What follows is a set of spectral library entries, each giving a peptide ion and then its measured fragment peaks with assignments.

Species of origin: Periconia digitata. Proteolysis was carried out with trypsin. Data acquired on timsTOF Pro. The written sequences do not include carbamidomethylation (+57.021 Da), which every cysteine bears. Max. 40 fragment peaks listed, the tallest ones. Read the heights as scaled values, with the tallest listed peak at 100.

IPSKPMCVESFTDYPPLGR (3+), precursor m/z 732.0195
442.272 5 y4
508.736 2
539.325 37 y5
577.300 2
638.801 6 b11^2+
688.650 3
689.330 6 b12^2+
701.309 3 int. PSKPMC
702.390 20 y6
726.244 2
814.383 7 b7
817.414 20 y7
819.414 3
877.904 2
913.455 2 b8
918.468 20 y8
1040.988 3 y18^2+
1041.494 4 y18^2+ iso1
1042.497 8 b9
1129.547 2 b10
1134.562 3 y10-H2O
1145.510 3
1152.562 9 y10
1230.590 2
1248.602 4 a11
1258.592 6 b11-H2O
1264.563 3 y11-NH3
1276.604 3 b11
1359.643 6 b12-H2O
1378.608 12
1492.671 22 b13
1515.710 2
1542.707 3
1655.735 16 b14
1859.866 3
1962.950 3 b17
2080.988 21 y18
2176.041 23
2192.033 12
2195.052 100
Match confidence: 99%

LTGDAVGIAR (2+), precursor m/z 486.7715
345.137 2 int. TGDA
399.204 1
416.256 15 y4
430.230 2 y9^2+
440.219 2
444.207 2
458.220 1 b5
474.224 1
515.325 15 y5
557.288 1 b6
586.361 22 y6
605.266 4
614.307 1 b7
701.388 15 y7
718.354 2
740.407 2
758.410 100 y8
817.418 1
825.410 1
841.446 5 y9-H2O
859.457 52 y9
869.447 7
954.522 3
973.530 2
Match confidence: 99%

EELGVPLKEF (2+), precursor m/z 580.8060
225.119 2
259.090 4 b2
330.161 2
339.232 4
354.164 4 b3-H2O
365.140 2
411.187 12 b4-H2O
423.225 7 y3
426.222 4
429.193 10 b4
450.204 4
466.237 2
468.278 15 int. PLKE
475.175 2
481.170 2
482.262 2
486.268 2
498.264 3 b9^2+
500.262 5
503.240 2
510.255 4 b5-H2O
528.265 5 b5
604.319 2
606.272 2
624.365 4
629.348 4
633.354 100 y5
714.373 2
719.436 3
732.429 6 y6
737.238 2
738.391 3 b7
769.820 2
789.445 37 y7
902.533 13 y8
914.492 3
931.376 2
995.539 3 b9
1014.546 2 y9-NH3
1031.568 3 y9
Match confidence: 99%